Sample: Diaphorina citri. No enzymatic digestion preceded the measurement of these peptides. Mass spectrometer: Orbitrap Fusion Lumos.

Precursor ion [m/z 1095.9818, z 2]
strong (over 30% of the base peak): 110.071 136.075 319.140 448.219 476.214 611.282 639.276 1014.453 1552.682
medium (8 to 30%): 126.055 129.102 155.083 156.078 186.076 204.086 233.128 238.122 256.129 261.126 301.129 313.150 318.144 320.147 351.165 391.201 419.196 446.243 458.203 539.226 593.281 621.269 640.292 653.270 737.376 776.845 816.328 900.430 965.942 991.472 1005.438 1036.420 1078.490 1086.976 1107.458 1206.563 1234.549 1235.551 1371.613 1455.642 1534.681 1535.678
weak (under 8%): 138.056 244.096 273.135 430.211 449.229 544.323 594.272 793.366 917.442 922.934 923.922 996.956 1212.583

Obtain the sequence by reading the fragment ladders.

For precursor m/z 1095.9818 and charge 2+: neutral mass 2189.949 Da.

y ladder, starting at 19.018 for water plus a proton, read from the C-terminus:
y2 319.140: +300.122 = tentatively H + Y, or N + W, order unknown
y4 539.226: +220.086 = tentatively G + Y, order unknown
y5 653.270: +114.044 = N
y6 816.328: +163.058 = Y
y8 1036.420: +220.092 = tentatively G + Y, order unknown
y9 1107.458: +71.038 = A
y10 1235.551: +128.093 = K
y12 1455.642: +220.091 = tentatively G + Y, order unknown
y13 1552.682: +97.040 = P
From the end of the y ladder to the whole peptide (MH+): 638.27 = an open gap

b ladder (N-terminus first), start = proton (1.007):
b2 261.126: +260.119 = tentatively L/I + M(+15.99), or P + Y, order unknown
b3 318.144: +57.018 = G
b4 419.196: +101.052 = T
b5 476.214: +57.018 = G
b6 639.276: +163.062 = Y
b8 793.366: +154.090 = tentatively G + P, order unknown
b ion 1212.583: +419.217 = an open gap

The complement of y 1455.642 lies 57.04 from b 793.366: G
The complement of y 1235.551 lies 163.05 from b 793.366: Y
The complement of y 1036.420 lies 57.04 from b 1212.583: G
The complement of y 816.328 lies 163.05 from b 1212.583: Y

Reading, N- to C-terminus: (260.119 Da)GTGYPGYKAGYYN(220.086 Da)(300.122 Da) (unresolved stretches are given as masses).

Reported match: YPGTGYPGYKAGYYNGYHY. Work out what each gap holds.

260.119 = YP (calculated 260.116)
220.086 = GY (calculated 220.085)
300.122 = HY (calculated 300.122)
Peptide mass: 2189.948 Da (calculated).

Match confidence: 0.99
Fragment assignments: 110.071 is imm H, 136.075 is imm Y, 155.083 is PG internal, 233.128 is a2, 238.122 is PGT-H2O internal, 256.129 is PGT internal, 261.126 is b2, 301.129 is y2-H2O, 313.150 is PGTG internal, 318.144 is b3, 319.140 is y2, 391.201 is a4, 419.196 is b4, 446.243 is PGYK internal, 448.219 is a5, 458.203 is b5-H2O, 476.214 is b5, 539.226 is y4, 611.282 is a6, 621.269 is b6-H2O, 639.276 is b6, 653.270 is y5, 776.845 is y13^2, 793.366 is b8, 816.328 is y6, 965.942 is y17^2, 1005.438 is b18^2, 1014.453 is y18^2, 1036.420 is y8, 1086.976 is precursor-H2O^2, 1107.458 is y9, 1212.583 is b12, 1235.551 is y10, 1455.642 is y12, 1535.678 is y13-NH3, 1552.682 is y13